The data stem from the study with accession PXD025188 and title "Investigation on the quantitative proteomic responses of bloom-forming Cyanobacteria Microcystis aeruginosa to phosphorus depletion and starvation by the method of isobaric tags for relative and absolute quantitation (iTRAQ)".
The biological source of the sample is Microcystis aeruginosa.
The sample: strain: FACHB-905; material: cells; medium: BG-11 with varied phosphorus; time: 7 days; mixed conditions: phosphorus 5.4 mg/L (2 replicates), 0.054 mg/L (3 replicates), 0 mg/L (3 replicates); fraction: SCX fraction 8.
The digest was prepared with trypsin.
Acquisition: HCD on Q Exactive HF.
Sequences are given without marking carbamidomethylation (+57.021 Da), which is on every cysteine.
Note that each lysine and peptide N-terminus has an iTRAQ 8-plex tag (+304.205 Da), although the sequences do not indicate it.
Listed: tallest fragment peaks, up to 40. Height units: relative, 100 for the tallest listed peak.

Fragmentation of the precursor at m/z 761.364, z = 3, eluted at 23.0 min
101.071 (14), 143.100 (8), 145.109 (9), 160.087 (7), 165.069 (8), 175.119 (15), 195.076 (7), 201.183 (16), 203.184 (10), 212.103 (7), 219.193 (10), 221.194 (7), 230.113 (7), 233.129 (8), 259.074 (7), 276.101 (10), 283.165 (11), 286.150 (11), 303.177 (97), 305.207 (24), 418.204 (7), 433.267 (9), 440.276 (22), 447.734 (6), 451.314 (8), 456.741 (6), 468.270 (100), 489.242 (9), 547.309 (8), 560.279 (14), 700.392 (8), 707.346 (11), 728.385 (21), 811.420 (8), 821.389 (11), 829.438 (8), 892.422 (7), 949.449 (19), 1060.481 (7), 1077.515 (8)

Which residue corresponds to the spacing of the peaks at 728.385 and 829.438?
The gap amounts to 101.053; the matching residue is threonine (T) at residue mass 101.048.

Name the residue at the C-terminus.
Residue: arginine (R).

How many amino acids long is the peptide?
17 amino acid residues.

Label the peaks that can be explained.
468.270 (b1), 303.177 (y2), 440.276 (a1), 728.385 (b3), 949.449 (y9), 175.119 (y1), 101.071 (imm Q), 560.279 (y5), 821.389 (y7), 707.346 (y6), 286.150 (y2-17), 276.101 (internal-QM[+15.9949]), 489.242 (y4), 700.392 (a3), 1077.515 (y10), 547.309 (b2-18), 829.438 (b4), 811.420 (b4-18), 1060.481 (y10-17), 892.422 (y8), 418.204 (y3), 212.103 (internal-TQ-18), 230.113 (internal-TQ)

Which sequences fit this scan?
YPYTTQM[+15.9949]QGANFAADQR
Posterior probability: 0.99
Runners-up: none found

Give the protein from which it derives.
Phycocyanin alpha subunit (cpcA1, B0JHB6), residues 63 to 79.

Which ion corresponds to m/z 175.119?
m/z 175.119 represents y1, namely the last residue (R), charge 1+.

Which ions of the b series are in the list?
b1, b3 and b4.